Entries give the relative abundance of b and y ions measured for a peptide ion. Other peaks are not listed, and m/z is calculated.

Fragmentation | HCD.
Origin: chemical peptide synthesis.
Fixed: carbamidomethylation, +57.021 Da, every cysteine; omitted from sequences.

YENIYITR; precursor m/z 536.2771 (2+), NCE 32
'175.119' '9' y1
'276.167' '9' y2
'276.661' '1' y4^2
'293.113' '35' b2
'389.251' '18' y3
'407.156' '22' b3
'520.240' '2' b4
'552.314' '70' y4
'665.398' '24' y5
'683.304' '1' b5
'779.441' '100' y6
'908.484' '27' y7

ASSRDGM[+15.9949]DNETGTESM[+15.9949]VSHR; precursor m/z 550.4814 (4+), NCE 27
'159.076' '21' b2
'175.119' '6' y1
'312.178' '4' y2
'323.160' '4' y5^2
'361.150' '7' b7^2
'366.677' '5' y6^2
'374.173' '6' y10^3
'399.210' '12' y3
'418.664' '10' b8^2
'431.198' '7' y7^2
'475.685' '15' b9^2
'481.722' '8' y8^2
'498.278' '6' y4
'510.232' '58' y9^2
'540.207' '29' b10^2
'560.756' '100' y10^2
'574.258' '5' b6
'590.730' '8' b11^2
'625.278' '37' y11^2
'675.602' '19' b19^3
'680.950' '53' y18^3
'682.299' '18' y12^2
'709.960' '34' y19^3
'721.293' '8' b7
'732.346' '6' y6
'739.812' '16' y13^2
'836.320' '5' b8

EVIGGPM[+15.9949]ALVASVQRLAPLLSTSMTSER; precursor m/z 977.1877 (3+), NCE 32
'175.119' '34' y1
'229.118' '85' b2
'304.162' '4' y2
'391.194' '5' y3
'611.311' '24' y11^2
'623.282' '6' y5
'710.314' '6' y6
'771.371' '6' b8
'781.422' '10' y14^2
'811.361' '7' y7
'845.451' '11' y15^2
'894.985' '15' y16^2
'898.393' '26' y8
'938.501' '33' y17^2
'974.020' '100' y18^2
'1011.478' '15' y9
'1023.554' '98' y19^2
'1080.096' '67' y20^2
'1115.615' '52' y21^2
'1124.562' '8' y10
'1189.133' '12' y22^2
'1221.614' '72' y11
'1237.659' '21' y23^2
'1266.170' '30' y24^2
'1292.651' '13' y12
'1294.680' '67' y25^2
'1351.222' '17' y26^2

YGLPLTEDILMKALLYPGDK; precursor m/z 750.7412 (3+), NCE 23
'147.113' '1' y1
'221.092' '19' b2
'334.176' '29' b3
'416.214' '4' y4
'431.229' '1' b4
'544.313' '2' b5
'579.277' '4' y5
'645.361' '1' b6
'681.397' '2' y12^2
'692.361' '2' y6
'723.389' '2' b13^2
'738.910' '1' y13^2
'779.931' '1' b14^2
'803.431' '2' y14^2
'805.445' '1' y7
'853.955' '6' y15^2
'876.483' '1' y8
'910.497' '5' y16^2
'918.005' '1' b16^2
'959.024' '100' y17^2
'1015.566' '3' y18^2
'1044.077' '5' y19^2

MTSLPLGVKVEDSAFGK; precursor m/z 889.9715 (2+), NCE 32
'147.113' '29' y1
'204.134' '62' y2
'233.095' '44' b2
'320.127' '28' b3
'351.203' '38' y3
'422.240' '4' y4
'433.212' '10' b4
'509.272' '28' y5
'530.264' '4' b5
'568.801' '8' y11^2
'624.299' '15' y6
'625.343' '9' y12^2
'673.869' '100' y13^2
'730.411' '10' y14^2
'753.341' '19' y7
'773.927' '4' y15^2
'824.451' '13' y16^2
'852.410' '31' y8
'980.505' '36' y9
'1079.573' '9' y10
'1136.595' '42' y11
'1155.644' '5' b11
'1249.679' '10' y12
'1346.731' '100' y13
'1428.740' '6' b14
'1546.848' '5' y15

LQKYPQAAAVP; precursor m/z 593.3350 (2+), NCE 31
'116.071' '100' y1
'215.139' '21' y2
'242.150' '32' b2
'370.245' '4' b3
'379.713' '3' b6^2
'415.232' '14' b7^2
'450.751' '48' b8^2
'472.764' '14' y9^2
'486.269' '35' b9^2
'533.308' '15' b4
'535.803' '5' b10^2
'630.361' '1' b5
'758.420' '6' b6
'829.457' '28' b7
'900.494' '9' b8
'944.520' '5' y9
'971.531' '45' b9
'1070.599' '20' b10

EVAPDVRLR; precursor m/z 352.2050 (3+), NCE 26
'175.119' '2' y1
'229.118' '2' b2
'272.190' '64' y4^2
'288.203' '1' y2
'329.703' '12' y5^2
'378.230' '87' y6^2
'413.748' '100' y7^2
'463.283' '5' y8^2
'543.373' '1' y4
'658.399' '1' y5